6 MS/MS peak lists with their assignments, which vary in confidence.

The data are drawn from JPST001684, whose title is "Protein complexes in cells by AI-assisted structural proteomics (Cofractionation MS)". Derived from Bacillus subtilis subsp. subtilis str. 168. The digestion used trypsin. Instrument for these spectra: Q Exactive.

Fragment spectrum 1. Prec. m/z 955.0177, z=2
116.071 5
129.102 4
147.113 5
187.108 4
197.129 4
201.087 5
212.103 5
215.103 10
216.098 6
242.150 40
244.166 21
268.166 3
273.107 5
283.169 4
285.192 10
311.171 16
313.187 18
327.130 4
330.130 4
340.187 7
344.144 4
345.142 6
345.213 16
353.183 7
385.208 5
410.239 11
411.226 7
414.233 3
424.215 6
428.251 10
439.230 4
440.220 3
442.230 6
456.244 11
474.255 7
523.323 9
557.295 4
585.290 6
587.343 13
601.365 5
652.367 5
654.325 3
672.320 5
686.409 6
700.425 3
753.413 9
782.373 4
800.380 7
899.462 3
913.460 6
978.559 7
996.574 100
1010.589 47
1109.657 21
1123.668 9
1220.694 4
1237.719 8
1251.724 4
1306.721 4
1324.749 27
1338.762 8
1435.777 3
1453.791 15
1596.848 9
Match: AGLAE[Methyl]ESQIPNVVLETPK (confidence 50%) / AGLAEE[Methyl]SQIPNVVLETPK (confidence 40%)
Localization is not certain.
Fragment matches (top candidate): y1 147.113; y2 244.166; y3 345.213; y4 474.255; y5 587.343; y6 686.409; y9 996.574; y10 1109.657; y11 1237.719; y12 1324.749; y13 1453.791; y14 1596.848; b3 242.150; b4 313.187; b5 456.244; b6 585.290; b7 672.320; b8 800.380; b9 913.460; b14 1435.777; y1-H2O 129.102; y9-H2O 978.559; y11-NH3 1220.694; b8-H2O 782.373; a4 285.192; a5 428.251; a6 557.295; internal AE[Methyl]-CO 187.108; internal PN 212.103; internal AE[Methyl] 215.103; internal SQ 216.098; internal E[Methyl]E 273.107; internal PNV 311.171; internal ESQ-H2O 327.130; internal AE[Methyl]E 344.144; internal ESQ 345.142; internal GLAE[Methyl] 385.208; internal PNVV 410.239; internal PNVVL 523.323; internal PNVVLE 652.367

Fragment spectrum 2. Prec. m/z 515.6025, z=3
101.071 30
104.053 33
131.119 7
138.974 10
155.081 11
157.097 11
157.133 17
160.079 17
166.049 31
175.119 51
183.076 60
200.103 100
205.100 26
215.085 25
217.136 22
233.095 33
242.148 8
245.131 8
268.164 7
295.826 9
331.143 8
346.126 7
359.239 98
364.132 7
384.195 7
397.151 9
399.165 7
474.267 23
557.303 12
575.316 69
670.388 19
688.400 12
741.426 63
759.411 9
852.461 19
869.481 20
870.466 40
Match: unidentified

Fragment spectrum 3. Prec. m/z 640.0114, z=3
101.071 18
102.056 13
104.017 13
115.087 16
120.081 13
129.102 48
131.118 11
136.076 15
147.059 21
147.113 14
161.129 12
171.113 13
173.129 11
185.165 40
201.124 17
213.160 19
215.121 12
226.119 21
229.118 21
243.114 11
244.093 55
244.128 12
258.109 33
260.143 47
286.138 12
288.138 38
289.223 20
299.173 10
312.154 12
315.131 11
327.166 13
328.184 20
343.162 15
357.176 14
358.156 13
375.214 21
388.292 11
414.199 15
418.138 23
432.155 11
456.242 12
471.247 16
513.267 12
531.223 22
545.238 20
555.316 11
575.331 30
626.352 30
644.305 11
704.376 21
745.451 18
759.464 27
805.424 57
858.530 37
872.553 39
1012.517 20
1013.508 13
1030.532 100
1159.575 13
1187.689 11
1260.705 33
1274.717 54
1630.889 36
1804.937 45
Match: IC[+71.0371]DQISDSILDE[+14.0157]ILKK (confidence 15%) / IC[+71.0371]DQISD[+14.0157]SILDEILKK (confidence 15%) / IC[+71.0371]DQISDSILD[+14.0157]EILKK (confidence 10%)
Localization is not certain.
Fragment matches (top candidate): y1 147.113; y3 388.292; y6 759.464; y7 872.553; y10 1187.689; y11 1274.717; y14 1630.889; y15 1804.937; b2 288.138; b4 531.223; b5 644.305; b10 1159.575; y1-H2O 129.102; a2 260.143; internal DQI 357.176; internal C[+71.0371]DQ 418.138; immonium Q 101.071

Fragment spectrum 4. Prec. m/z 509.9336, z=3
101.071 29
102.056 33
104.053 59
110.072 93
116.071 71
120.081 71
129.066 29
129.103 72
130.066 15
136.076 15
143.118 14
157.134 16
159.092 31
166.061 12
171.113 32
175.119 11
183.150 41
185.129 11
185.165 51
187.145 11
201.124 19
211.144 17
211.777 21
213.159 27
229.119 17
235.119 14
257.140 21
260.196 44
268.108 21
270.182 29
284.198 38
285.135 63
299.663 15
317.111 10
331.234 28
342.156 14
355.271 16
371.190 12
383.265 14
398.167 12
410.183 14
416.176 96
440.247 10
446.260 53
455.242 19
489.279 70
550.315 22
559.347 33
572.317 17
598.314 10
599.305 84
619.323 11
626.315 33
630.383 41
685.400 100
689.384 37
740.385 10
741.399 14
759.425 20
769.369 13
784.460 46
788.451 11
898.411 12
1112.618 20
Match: MFHPIE[Methyl]EALDALK (confidence 90%)
Fragment matches: y2 260.196; y3 331.234; y4 446.260; y5 559.347; y6 630.383; y7 759.425; y10 1112.618; b3 416.176; b5 626.315; b6 769.369; b7 898.411; y1-H2O 129.103; b3-H2O 398.167; a5 598.314; internal ALDA 371.190; immonium E 102.056; immonium M 104.053; immonium H 110.072; immonium F 120.081

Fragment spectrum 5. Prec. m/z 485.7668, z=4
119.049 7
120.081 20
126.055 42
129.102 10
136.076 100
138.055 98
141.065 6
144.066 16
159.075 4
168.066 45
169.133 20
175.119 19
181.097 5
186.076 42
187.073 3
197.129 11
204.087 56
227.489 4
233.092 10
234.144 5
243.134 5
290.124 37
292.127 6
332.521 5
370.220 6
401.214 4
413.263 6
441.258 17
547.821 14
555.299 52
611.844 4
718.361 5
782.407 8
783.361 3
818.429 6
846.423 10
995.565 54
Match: RVGGANYQVPVE[Methyl]VRPER (confidence 50%) / RVGGANYQVPVEVR[Methyl]PER (confidence 35%)
Localization is not certain.
Fragment matches (top candidate): y1 175.119; y3 401.214; y8 995.565; y8^3+ 332.521; y9^2+ 547.821; y10^2+ 611.844; b4 370.220; b5 441.258; b6 555.299; b7 718.361; b8 846.423; y6-NH3 782.407; b2-NH3^2+ 120.081; a5 413.263; a8 818.429; internal VP-CO 169.133; internal VP 197.129; internal VE[Methyl] 243.134; internal YQ 292.127; immonium Y 136.076

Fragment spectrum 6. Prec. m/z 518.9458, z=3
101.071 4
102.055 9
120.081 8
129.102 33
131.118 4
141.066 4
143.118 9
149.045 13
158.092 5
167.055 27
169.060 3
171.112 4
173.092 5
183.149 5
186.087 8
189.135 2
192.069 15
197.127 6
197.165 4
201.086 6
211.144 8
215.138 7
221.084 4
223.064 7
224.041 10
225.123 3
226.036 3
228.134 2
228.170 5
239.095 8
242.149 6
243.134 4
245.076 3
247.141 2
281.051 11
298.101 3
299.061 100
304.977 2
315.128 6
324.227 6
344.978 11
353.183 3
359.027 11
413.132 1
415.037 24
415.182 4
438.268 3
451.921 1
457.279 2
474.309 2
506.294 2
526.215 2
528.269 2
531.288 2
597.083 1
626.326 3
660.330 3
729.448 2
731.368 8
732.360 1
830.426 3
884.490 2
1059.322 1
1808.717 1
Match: QAGIAANVVAEIND[Methyl]R (confidence 25%) / QAGIAANVVAEINDR[Methyl] (confidence 15%)
Localization is not certain.
Fragment matches (top candidate): y4 531.288; y5 660.330; y6 731.368; b7 626.326; y1-NH3 158.092; b4-NH3 353.183; a1 101.071; immonium E 102.055